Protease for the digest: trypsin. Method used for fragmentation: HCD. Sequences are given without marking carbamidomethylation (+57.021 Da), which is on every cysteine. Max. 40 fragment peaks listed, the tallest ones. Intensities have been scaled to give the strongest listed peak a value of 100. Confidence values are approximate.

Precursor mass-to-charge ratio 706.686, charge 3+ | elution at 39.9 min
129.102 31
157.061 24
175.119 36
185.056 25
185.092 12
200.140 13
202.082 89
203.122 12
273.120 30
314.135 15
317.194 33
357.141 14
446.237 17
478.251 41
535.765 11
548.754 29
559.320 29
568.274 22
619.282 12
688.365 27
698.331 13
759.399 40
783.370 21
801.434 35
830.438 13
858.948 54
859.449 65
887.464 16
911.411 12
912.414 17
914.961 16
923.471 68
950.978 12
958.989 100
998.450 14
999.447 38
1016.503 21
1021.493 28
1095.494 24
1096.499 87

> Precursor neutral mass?
Applying (m/z − 1.00728) × 3 yields 2117.036 Da.

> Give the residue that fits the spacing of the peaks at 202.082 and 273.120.
The gap equals 71.038 and corresponds to alanine (A), which has a residue mass of 71.037.

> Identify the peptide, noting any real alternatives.
SNAEDTLRSKEQAELEAAR
How sure: 99%

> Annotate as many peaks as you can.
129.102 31 unassigned
157.061 24 unassigned
175.119 36 y1+
185.056 25 b2-NH3+
185.092 12 unassigned
200.140 13 unassigned
202.082 89 b2+
203.122 12 unassigned
273.120 30 b3+
314.135 15 unassigned
317.194 33 y3+
357.141 14 unassigned
446.237 17 y4+
478.251 41 unassigned
535.765 11 unassigned
548.754 29 unassigned
559.320 29 y5+
568.274 22 unassigned
619.282 12 unassigned
688.365 27 y6+
698.331 13 unassigned
759.399 40 y7+
783.370 21 unassigned
801.434 35 y14++
830.438 13 unassigned
858.948 54 y15++
859.449 65 y15++ M+1
887.464 16 y8+
911.411 12 unassigned
912.414 17 unassigned
914.961 16 y16-NH3++
923.471 68 y16++
950.978 12 unassigned
958.989 100 y17++
998.450 14 unassigned
999.447 38 unassigned
1016.503 21 y9+
1021.493 28 unassigned
1095.494 24 unassigned
1096.499 87 unassigned

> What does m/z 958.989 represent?
It is y17++ at m/z 958.989: the last 17 residues (AEDTLRSKEQAELEAAR), charge 2+.

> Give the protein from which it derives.
Plectin (PLEC, Q15149), residues 2090 to 2108.

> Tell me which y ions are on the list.
y1, y3, y4, y5, y6, y7, y8, y9, y14, y15, y16 and y17.